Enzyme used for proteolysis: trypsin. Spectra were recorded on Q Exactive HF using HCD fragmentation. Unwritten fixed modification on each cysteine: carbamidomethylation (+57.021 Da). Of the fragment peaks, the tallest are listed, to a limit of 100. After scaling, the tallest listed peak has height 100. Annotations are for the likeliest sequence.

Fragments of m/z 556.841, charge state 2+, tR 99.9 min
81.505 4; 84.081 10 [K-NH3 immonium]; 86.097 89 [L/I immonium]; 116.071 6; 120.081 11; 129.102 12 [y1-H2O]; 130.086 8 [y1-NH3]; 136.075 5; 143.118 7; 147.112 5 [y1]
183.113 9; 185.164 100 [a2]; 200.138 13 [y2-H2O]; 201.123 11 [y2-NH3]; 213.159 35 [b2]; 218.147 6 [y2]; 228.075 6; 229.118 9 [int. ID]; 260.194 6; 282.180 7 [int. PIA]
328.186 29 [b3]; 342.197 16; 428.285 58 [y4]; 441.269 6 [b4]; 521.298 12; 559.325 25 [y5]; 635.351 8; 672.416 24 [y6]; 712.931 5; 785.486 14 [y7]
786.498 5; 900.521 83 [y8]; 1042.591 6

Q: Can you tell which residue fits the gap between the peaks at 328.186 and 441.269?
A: Gap 113.083: leucine or isoleucine (L/I), residue mass 113.084.

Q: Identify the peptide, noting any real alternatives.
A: VIDLIMPIAK
Probability: 0.99